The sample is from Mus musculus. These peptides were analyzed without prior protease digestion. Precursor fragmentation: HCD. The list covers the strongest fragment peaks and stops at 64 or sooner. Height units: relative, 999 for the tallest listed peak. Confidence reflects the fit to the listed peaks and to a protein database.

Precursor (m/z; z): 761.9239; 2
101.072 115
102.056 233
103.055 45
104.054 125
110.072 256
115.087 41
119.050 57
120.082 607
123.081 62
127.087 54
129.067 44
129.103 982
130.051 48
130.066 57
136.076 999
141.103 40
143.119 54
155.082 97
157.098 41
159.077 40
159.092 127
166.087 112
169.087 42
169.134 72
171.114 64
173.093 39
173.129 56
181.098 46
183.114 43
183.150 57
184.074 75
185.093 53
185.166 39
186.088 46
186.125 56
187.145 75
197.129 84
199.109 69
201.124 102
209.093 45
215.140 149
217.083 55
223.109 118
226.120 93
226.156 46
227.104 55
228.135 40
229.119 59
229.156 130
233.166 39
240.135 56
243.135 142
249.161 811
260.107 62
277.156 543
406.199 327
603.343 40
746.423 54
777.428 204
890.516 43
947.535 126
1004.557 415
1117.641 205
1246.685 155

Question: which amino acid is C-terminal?
Phenylalanine, i.e. F.

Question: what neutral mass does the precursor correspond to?
M = (m/z − 1.00728) × 2 = 1521.833 Da.

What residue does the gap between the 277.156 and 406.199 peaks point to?
The two peaks differ by 129.043; this matches glutamate (E), residue mass 129.043.

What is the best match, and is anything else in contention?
{"YLELGGLGERVLGF": 0.90, "YIELGGLGERVLGF": 0.05}

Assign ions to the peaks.
136.076 imm Y, 249.161 a2, 120.082 imm F, 277.156 b2, 1004.557 y10, 406.199 b3, 102.056 imm E, 1117.641 y11, 777.428 y7, 1246.685 y12, 215.140 int. LE-CO, 243.135 int. LE, 947.535 y9, 223.109 y2, 166.087 y1, 171.114 int. LG, 143.119 int. LG-CO, 890.516 y8, 228.135 int. LGG

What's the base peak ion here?
m/z: 136.076 | Ion: imm Y | Description: the immonium ion of tyrosine

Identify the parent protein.
Sodium/potassium-transporting ATPase subunit alpha-1 (Atp1a1, Q8VDN2), residues 542 to 555 (shared; other genes: 2).

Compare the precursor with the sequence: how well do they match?
With a calculated m/z of 761.9168, the error comes to +9.3 ppm.